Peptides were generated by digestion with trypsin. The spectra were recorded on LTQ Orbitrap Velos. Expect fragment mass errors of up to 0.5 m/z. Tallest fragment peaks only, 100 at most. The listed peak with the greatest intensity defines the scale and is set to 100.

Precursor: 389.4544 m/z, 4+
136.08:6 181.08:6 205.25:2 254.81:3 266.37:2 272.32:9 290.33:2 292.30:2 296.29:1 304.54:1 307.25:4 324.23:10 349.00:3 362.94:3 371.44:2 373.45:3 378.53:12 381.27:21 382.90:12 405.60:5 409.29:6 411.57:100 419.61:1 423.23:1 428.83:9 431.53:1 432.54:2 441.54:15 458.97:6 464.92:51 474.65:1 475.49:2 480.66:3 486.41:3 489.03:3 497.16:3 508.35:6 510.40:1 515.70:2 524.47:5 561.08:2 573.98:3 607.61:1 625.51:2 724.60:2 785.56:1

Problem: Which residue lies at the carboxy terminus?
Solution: Arginine, i.e. R.

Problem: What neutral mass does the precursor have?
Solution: Multiplying (m/z − 1.00728) by 4 gives a neutral mass of 1553.788 Da.

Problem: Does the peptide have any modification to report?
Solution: Affirmative: carbamidomethylation on C2.

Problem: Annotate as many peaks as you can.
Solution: 272.32 is y2, 409.29 is y3, 205.25 is y3(2+), 508.35 is y4, 254.81 is y4(2+), 489.03 is y9(2+), 378.53 is y10(3+), 411.57 is y11(3+), 464.92 is y12(3+), 324.23 is b2, 524.47 is b9(2+), 573.98 is b10(2+), 428.83 is b11(3+)

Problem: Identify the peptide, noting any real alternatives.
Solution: YC(cam)VRPNTGVVHPR (secure, 99%)

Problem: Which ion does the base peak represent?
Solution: Assignment for m/z 411.57: y11(3+), i.e. the last 11 residues (VRPNTGVVHPR), charge 3+.

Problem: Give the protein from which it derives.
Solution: Vesicle-associated protein 1-2 (PVA12, Q9SHC8), residues 49 to 61.

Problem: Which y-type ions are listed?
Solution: y2, y3, y4, y9, y10, y11 and y12.